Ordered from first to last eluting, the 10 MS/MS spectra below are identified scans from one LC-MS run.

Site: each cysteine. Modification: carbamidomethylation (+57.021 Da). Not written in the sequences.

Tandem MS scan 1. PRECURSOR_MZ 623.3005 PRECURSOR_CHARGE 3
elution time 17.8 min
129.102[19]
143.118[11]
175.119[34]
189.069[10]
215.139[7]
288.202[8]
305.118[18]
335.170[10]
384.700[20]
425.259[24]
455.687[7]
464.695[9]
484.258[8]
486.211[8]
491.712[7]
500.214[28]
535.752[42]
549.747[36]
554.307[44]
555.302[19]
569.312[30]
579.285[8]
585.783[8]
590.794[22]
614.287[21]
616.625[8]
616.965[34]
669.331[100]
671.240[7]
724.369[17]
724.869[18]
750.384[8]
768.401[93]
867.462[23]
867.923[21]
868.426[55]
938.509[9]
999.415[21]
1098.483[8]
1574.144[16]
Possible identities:
- MGTEHDKEAVVDEHLR with an M+2 precursor (high)
Ion assignments: {"y1": 175.119, "y2": 288.202, "y3": 425.259, "y4": 554.307, "y5": 669.331, "y5²⁺": 335.170, "y6": 768.401, "y6²⁺": 384.700, "y7": 867.462, "y8": 938.509, "y12²⁺": 724.369, "y15²⁺": 867.923, "b2": 189.069, "b6": 671.240, "b8²⁺": 464.695, "b9": 999.415, "b9²⁺": 500.214, "b10": 1098.483, "b10²⁺": 549.747, "y6-H2O": 750.384, "b8-H2O²⁺": 455.687, "precursor-H2O³⁺": 616.625, "precursor-NH3³⁺": 616.965, "y12²⁺ M+1": 724.869, "y15²⁺ M+1": 868.426}

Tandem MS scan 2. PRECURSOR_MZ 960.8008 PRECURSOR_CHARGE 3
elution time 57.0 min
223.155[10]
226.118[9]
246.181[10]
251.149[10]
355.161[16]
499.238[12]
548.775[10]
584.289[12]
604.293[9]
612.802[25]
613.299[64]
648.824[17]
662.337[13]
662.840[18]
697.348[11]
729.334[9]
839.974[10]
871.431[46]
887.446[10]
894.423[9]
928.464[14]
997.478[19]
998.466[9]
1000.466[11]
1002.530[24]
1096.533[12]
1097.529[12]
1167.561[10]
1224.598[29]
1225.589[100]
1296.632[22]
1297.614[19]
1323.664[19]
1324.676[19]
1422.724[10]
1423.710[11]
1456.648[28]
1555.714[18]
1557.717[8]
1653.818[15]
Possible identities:
- KAPDGDIWNVAGVVCAPQEPHFDEVK with an M+2 precursor (high)
Ion assignments: {"y2": 246.181, "y7": 871.431, "y8": 1000.466, "y10": 1225.589, "y10²⁺": 613.299, "y11": 1296.632, "y11²⁺": 648.824, "y12": 1456.648, "y13": 1555.714, "y18²⁺": 998.466, "b7": 697.348, "b9": 997.478, "b9²⁺": 499.238, "b10": 1096.533, "b10²⁺": 548.775, "b11": 1167.561, "b11²⁺": 584.289, "b12": 1224.598, "b12²⁺": 612.802, "b13": 1323.664, "b13²⁺": 662.337, "b14": 1422.724, "b16": 1653.818, "b5-H2O²⁺": 226.118, "b12-NH3²⁺": 604.293, "internal PQE": 355.161, "b13²⁺ M+1": 662.840, "b10 M+1": 1097.529, "b13 M+1": 1324.676}

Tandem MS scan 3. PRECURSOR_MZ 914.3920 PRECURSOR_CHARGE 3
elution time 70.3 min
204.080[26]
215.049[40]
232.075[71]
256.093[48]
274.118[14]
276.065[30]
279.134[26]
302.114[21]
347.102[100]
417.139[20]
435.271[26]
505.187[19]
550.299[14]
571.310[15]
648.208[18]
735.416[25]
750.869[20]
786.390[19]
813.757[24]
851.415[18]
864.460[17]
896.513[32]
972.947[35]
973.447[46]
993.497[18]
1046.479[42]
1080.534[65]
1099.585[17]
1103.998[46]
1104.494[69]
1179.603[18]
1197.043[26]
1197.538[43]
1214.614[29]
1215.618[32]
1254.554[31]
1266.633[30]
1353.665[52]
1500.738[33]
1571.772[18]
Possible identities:
- ACDWDFDEEAFSSVSEEGKDFIR with an M+2 precursor (high)
Ion assignments: {"y3": 435.271, "y4": 550.299, "y6": 735.416, "y7": 864.460, "y8": 993.497, "y9": 1080.534, "y10": 1179.603, "y11": 1266.633, "y12": 1353.665, "y13": 1500.738, "y13²⁺": 750.869, "y14": 1571.772, "y14²⁺": 786.390, "y17²⁺": 972.947, "y18²⁺": 1046.479, "y19²⁺": 1103.998, "y20²⁺": 1197.043, "y21²⁺": 1254.554, "b2": 232.075, "b3": 347.102, "b5": 648.208, "a2": 204.080, "internal DW-CO": 274.118, "internal CD": 276.065, "internal DW": 302.114, "internal DWD": 417.139, "y17²⁺ M+1": 973.447, "y19²⁺ M+1": 1104.494, "y20²⁺ M+1": 1197.538}

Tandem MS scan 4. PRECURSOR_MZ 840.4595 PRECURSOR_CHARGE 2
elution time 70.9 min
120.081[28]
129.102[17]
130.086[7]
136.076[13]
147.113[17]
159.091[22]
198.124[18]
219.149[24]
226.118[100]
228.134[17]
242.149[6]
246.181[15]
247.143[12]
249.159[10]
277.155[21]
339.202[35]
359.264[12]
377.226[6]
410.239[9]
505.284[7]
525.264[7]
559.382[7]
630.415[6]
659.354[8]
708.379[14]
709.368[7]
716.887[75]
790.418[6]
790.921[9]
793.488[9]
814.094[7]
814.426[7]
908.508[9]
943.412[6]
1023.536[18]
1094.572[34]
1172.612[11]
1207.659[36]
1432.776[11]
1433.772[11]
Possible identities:
- VFPQLADDYASIIVK with an M+1 precursor (high)
Ion assignments: {"y1": 147.113, "y2": 246.181, "y3": 359.264, "y5": 559.382, "y6": 630.415, "y7": 793.488, "y8": 908.508, "y9": 1023.536, "y10": 1094.572, "y11": 1207.659, "y13": 1432.776, "y13²⁺": 716.887, "y14²⁺": 790.418, "b2": 247.143, "y1-H2O": 129.102, "y1-NH3": 130.086, "y12-H2O²⁺": 659.354, "y13-NH3²⁺": 708.379, "a2": 219.149, "internal PQ-CO": 198.124, "internal PQ": 226.118, "internal QL": 242.149, "internal PQL": 339.202, "internal PQLA": 410.239, "internal PQLAD": 525.264, "F immonium": 120.081, "Y immonium": 136.076, "y14²⁺ M+1": 790.921, "y13 M+1": 1433.772}

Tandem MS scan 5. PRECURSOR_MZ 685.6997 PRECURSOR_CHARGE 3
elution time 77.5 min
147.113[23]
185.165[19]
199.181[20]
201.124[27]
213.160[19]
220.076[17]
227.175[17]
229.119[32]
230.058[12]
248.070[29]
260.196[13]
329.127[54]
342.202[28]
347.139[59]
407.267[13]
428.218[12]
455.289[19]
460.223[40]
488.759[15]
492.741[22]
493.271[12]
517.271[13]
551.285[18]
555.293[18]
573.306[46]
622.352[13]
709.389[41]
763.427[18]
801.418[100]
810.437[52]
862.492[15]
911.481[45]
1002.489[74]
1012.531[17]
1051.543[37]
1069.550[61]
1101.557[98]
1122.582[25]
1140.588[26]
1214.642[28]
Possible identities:
- CSVLLLDIAGTTTSNTFLK with an M+1 precursor (high)
Ion assignments: {"y1": 147.113, "y2": 260.196, "y3": 407.267, "y5": 622.352, "y6": 709.389, "y7": 810.437, "y8": 911.481, "y9": 1012.531, "y10": 1069.550, "y11": 1140.588, "b2": 248.070, "b3": 347.139, "b4": 460.223, "b5": 573.306, "b7": 801.418, "y10-H2O": 1051.543, "y11-H2O": 1122.582, "b2-H2O": 230.058, "b3-H2O": 329.127, "b5-H2O": 555.293, "a2": 220.076, "internal VL-CO": 185.165, "internal LL-CO": 199.181, "internal LD-CO": 201.124, "internal VL": 213.160, "internal LL": 227.175, "internal LD": 229.119, "internal LLD": 342.202, "internal LLLD": 455.289}

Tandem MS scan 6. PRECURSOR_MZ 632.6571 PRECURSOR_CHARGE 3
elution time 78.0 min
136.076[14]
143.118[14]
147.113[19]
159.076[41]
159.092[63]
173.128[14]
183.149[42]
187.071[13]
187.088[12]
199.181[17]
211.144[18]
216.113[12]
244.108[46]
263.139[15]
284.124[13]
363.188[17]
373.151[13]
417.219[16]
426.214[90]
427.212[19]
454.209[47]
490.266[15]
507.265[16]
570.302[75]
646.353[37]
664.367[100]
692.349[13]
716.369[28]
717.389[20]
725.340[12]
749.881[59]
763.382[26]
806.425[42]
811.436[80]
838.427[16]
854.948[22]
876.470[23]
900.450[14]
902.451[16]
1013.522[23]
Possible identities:
- DAPLGEWLHLATEVTDK with an M+1 precursor (high)
Ion assignments: {"y1": 147.113, "y3": 363.188, "y6": 692.349, "y7": 763.382, "y8": 876.470, "y9": 1013.522, "y9²⁺": 507.265, "y13²⁺": 749.881, "y14²⁺": 806.425, "y15²⁺": 854.948, "y15³⁺": 570.302, "b2": 187.071, "b3": 284.124, "a2": 159.076, "internal GEW": 373.151, "W immonium": 159.092}

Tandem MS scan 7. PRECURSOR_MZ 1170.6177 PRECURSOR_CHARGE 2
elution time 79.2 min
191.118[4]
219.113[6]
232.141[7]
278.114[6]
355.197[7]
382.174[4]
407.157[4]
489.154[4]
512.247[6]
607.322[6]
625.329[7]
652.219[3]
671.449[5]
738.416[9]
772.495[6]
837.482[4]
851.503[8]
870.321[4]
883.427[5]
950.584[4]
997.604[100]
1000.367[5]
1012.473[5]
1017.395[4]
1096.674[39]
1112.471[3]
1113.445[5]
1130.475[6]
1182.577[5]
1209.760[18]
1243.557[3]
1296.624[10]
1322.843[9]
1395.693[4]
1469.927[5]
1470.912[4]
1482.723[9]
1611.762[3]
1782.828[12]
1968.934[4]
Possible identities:
- AFYNSDGDFLIVPQTGQLLIK with an M+1 precursor (fairly high)
Ion assignments: {"y6": 671.449, "y7": 772.495, "y9": 997.604, "y10": 1096.674, "y11": 1209.760, "y12": 1322.843, "y13": 1469.927, "b2": 219.113, "b3": 382.174, "b8": 870.321, "b9": 1017.395, "b10": 1130.475, "b11": 1243.557, "b9-NH3": 1000.367, "b10-H2O": 1112.471, "b10-NH3": 1113.445, "a2": 191.118, "internal YN": 278.114, "internal PQTGQ": 512.247, "internal PQTGQL": 625.329}

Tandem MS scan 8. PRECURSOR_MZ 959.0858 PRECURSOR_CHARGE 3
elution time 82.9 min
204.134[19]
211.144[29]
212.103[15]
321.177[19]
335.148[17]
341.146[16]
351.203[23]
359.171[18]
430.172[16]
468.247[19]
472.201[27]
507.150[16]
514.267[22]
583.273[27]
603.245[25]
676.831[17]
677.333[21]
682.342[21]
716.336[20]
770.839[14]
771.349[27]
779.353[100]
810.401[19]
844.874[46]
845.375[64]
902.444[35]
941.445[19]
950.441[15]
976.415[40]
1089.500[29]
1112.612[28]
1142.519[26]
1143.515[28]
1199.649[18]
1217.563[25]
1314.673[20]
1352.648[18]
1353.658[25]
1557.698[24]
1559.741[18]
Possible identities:
- WENPLMGWCSSGDPLSNMQVDFSSK with an M+3 precursor (fairly high)
Ion assignments: {"y3": 321.177, "y4": 468.247, "y5": 583.273, "y6": 682.342, "y7": 810.401, "y8": 941.445, "y10": 1142.519, "y12": 1352.648, "y12²⁺": 676.831, "b3": 430.172, "b6": 771.349, "internal ENP": 341.146, "y12²⁺ M+1": 677.333, "y10 M+1": 1143.515, "y12 M+1": 1353.658}

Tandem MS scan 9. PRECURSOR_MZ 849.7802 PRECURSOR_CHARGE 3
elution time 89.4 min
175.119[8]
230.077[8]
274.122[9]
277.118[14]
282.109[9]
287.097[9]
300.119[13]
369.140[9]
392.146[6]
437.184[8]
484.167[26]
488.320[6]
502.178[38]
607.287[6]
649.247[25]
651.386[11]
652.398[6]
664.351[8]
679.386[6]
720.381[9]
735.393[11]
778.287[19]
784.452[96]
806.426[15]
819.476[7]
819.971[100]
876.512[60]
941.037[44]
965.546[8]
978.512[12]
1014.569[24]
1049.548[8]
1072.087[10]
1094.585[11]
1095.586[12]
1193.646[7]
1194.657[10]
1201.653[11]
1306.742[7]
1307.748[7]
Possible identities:
- QSTSDFEIAPLRPLGDFILEAAR with an M+1 precursor (fairly high)
Ion assignments: {"y1": 175.119, "y7": 819.476, "y11": 1201.653, "y12²⁺": 679.386, "y14²⁺": 784.452, "y15²⁺": 819.971, "y16²⁺": 876.512, "y17²⁺": 941.037, "y18²⁺": 1014.569, "y19²⁺": 1072.087, "b3-NH3": 300.119, "b5-NH3": 502.178, "b6-NH3": 649.247, "b7-NH3": 778.287, "internal FE": 277.118, "internal DFE": 392.146}

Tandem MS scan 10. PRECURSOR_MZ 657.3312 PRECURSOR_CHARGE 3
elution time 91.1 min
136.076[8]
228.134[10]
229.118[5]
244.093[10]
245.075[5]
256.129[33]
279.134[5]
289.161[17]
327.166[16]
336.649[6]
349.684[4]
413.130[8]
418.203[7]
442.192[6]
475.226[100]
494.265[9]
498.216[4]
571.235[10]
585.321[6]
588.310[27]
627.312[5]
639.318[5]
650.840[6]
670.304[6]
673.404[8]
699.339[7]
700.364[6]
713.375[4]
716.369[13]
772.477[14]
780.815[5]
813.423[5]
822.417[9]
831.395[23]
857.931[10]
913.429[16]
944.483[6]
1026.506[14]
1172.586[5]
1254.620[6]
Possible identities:
- [+27.9949]-NLADEVKDLLDQIGEGGR (fairly high)
Ion assignments: {"y3": 289.161, "y4": 418.203, "y5": 475.226, "y6": 588.310, "y7": 716.369, "y8": 831.395, "y9": 944.483, "y11": 1172.586, "y12²⁺": 650.840, "y15²⁺": 822.417, "y16²⁺": 857.931, "b2": 256.129, "b3": 327.166, "b4": 442.192, "b5": 571.235, "b6": 670.304, "b8": 913.429, "b9": 1026.506, "b11": 1254.620, "y7-NH3": 699.339, "y7-H2O²⁺": 349.684, "a2": 228.134, "internal EV": 229.118, "internal DQ": 244.093, "internal DE": 245.075}

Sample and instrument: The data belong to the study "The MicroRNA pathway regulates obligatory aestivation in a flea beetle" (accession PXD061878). Source species: Psylliodes chrysocephalus. The study asks whether the microRNA pathway regulates obligatory summer dormancy (aestivation) in the cabbage stem flea beetle. Female adults fed dsRNA against Dicer-1 and Drosha, or control dsRNA against GFP, were sampled before aestivation (5 days) and during aestivation (15 days), with controls also at 30 days. Whole-body proteomes were compared by label-free quantification. Conditions of this sample: material: whole body, adult females (pool of 4). Enzyme: trypsin. Instrument: Q Exactive; fragmentation: HCD.